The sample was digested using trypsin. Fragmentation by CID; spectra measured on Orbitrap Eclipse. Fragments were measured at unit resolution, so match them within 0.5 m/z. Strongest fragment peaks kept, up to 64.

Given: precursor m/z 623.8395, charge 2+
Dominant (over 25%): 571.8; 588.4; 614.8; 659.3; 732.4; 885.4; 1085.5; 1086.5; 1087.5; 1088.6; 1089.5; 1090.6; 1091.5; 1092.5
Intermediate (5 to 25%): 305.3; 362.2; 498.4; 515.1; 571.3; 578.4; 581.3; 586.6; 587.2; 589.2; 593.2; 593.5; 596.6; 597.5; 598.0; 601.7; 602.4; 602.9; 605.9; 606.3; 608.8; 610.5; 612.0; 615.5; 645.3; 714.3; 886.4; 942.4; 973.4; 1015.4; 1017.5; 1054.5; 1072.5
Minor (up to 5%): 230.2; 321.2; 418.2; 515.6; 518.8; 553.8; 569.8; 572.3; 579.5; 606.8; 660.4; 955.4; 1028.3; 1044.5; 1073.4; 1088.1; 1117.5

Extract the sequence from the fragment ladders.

The precursor, m/z 623.8395 with charge state 2+, has neutral mass 1245.664 Da.

y series from the C-terminal end, starting value H2O + H+ (19.018):
y 418.2: +399.2 = a stretch that the mass alone does not identify
y 515.1: +96.9 = P
y 602.4: +87.3 = S
y 659.3: +56.9 = G
y 885.4: +226.1 = a mass that would fit E + P, or L/I + L/I
The gap from the last y ion to the whole peptide (MH+) is 361.3, which corresponds to G with the terminal +304.21

Series: b; read from: N-terminus; start: a proton (1.007):
b1 362.2: +361.2 = G with the terminal +304.21
b3 588.4: +226.2 = a mass that would fit E + P, or L/I + L/I
b4 645.3: +56.9 = G
b5 732.4: +87.1 = S
b 973.4: +241.0 = a mass that would fit L/I + Q
b 1072.5: +99.1 = V
Gap from the last b ion to MH+ - H2O: 156.2 = R

The complement of y 418.2 lies 143.9 from b 973.4: a mass that would fit G + S

Reading, N- to C-terminus: [+304.2071]-G[226.2]GSP[143.9]VR (unresolved stretches are given as masses).

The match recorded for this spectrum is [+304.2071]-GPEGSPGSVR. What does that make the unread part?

- PE: calculated 226.095, observed 226.2
- GS: calculated 144.053, observed 143.9
Its calculated mass is 1245.664 Da, and the precursor gives 1245.664.

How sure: 99%
Ions assigned: b3 588.4, precursor-H2O²⁺ 614.8, b5 732.4, y7 659.3, y9 885.4, b3+i 589.2, b9 1072.5, b1 362.2, y5 515.1, b5-H2O 714.3, b9-H2O 1054.5, b8 973.4, b4 645.3, y6 602.4, b3-NH3 571.3, y7+i 660.4, b8-H2O 955.4, b9+i 1073.4, a9 1044.5, y4 418.2